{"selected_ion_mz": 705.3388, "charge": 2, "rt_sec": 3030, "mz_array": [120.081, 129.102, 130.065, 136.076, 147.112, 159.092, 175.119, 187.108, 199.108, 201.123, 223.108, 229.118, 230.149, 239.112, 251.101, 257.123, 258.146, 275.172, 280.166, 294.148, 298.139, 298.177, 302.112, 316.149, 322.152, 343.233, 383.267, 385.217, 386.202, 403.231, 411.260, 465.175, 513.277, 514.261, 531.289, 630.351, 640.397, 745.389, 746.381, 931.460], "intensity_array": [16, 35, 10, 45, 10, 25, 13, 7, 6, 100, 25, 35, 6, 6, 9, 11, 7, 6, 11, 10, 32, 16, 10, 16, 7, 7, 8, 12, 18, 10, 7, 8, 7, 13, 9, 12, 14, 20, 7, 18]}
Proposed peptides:
* DLSYWDVQQQK	99%
PTMs: none; Molecular formula: C63H92N16O21; Error: +0.5 ppm; Matched intensity: 77%; Bond coverage: 9 of 10; Order not fixed by the main ion series: D1-L2
Identified fragments:
129.102,y1-H2O
136.076,immonium Y
147.112,y1
159.092,immonium W
201.123,a2
223.108,SY-CO internal
229.118,b2
251.101,SY internal
257.123,QQ internal
258.146,y2-NH3
275.172,y2
298.139,b3-H2O
302.112,WD internal
316.149,b3
385.217,y3-H2O
386.202,y3-NH3
403.231,y3
465.175,YWD internal
513.277,y4-H2O
514.261,y4-NH3
531.289,y4
630.351,y5
745.389,y6
931.460,y7

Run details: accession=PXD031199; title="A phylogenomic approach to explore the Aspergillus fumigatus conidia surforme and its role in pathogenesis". The sample: material: conidial surface peptides (trypsin shaving); medium: potato dextrose agar. Cleaved with trypsin. The instrument was Q Exactive HF.